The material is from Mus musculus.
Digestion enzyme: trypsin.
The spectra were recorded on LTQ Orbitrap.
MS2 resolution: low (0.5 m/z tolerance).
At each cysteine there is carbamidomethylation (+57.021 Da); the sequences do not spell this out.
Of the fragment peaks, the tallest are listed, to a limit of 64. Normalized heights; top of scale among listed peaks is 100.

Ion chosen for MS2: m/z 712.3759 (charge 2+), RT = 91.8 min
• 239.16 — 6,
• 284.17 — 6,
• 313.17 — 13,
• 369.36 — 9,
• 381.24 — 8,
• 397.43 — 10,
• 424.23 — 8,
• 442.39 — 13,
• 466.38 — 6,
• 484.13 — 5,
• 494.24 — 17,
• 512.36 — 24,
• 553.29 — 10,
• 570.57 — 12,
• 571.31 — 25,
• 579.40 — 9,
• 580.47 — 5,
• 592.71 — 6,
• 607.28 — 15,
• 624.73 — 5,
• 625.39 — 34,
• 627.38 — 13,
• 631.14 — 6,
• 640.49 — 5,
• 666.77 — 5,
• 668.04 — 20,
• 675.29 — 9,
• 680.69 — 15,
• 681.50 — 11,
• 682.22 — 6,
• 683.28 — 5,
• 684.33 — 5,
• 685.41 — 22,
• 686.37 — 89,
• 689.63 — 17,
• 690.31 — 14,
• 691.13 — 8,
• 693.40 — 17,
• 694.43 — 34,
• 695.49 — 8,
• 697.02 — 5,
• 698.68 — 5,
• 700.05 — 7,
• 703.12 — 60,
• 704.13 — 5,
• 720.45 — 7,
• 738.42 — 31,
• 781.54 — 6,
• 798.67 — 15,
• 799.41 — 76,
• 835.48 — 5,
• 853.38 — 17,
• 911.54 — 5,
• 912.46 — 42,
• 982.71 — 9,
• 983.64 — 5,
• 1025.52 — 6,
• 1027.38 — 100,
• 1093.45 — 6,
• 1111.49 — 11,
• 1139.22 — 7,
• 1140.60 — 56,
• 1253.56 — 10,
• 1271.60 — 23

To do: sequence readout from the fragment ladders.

From precursor m/z 712.3759 and charge 2+, the neutral mass comes to 1422.737 Da.

y series, read from the C-terminus, beginning at water plus a proton (19.018):
y2 313.17: +294.15 = a gap (could be F + F, or F + M(+15.99), or M + Y, or M(+15.99) + M(+15.99), in either order)
y3 442.39: +129.22 = E
y4 571.31: +128.92 = E
y5 686.37: +115.06 = D
y6 799.41: +113.04 = L/I
y7 912.46: +113.05 = L/I
y8 1027.38: +114.92 = D
y9 1140.60: +113.22 = L/I
y10 1253.56: +112.96 = L/I
Remainder from the last y ion to MH+: 170.18 = a gap (could be A + V, or G + L/I, in either order)

Beginning at a proton (1.007), read the b ions from the N-terminus:
b(n) 284.17: +283.16 = a gap (could be P + W, in either order)
b(n) 397.43: +113.26 = L/I
b(n) 512.36: +114.93 = D
b(n) 625.39: +113.03 = L/I
b(n) 738.42: +113.03 = L/I
b(n) 853.38: +114.96 = D
b(n) 982.71: +129.33 = E
b(n) 1111.49: +128.78 = E
b(n) 1271.60: +160.11 = C(+57.02)
Taking water and the last b ion from MH+ leaves 134.13 = an open gap

Result: {170.18}LLDLLDEEC{134.13}, incomplete where a mass is shown. I and L are not distinguished.

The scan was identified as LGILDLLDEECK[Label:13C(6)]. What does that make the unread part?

LG weighs 170.106, for the gap of 170.18.
K[Label:13C(6)] weighs 134.115, for the gap of 134.13.
Calculated mass 1422.737 Da; observed 1422.737 Da.

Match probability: 99%
Fragment ions:
mz,ion
313.17,y2
442.39,y3
571.31,y4
686.37,y5
799.41,y6
912.46,y7
1027.38,y8
1140.60,y9
1253.56,y10
627.38,y10(2+)
284.17,b3
397.43,b4
512.36,b5
625.39,b6
738.42,b7
853.38,b8
982.71,b9
1111.49,b10
1271.60,b11
424.23,y3-H2O
553.29,y4-H2O
494.24,b5-H2O
720.45,b7-H2O
835.48,b8-H2O
369.36,a4
703.12,parent-H2O(2+)
983.64,b9 13C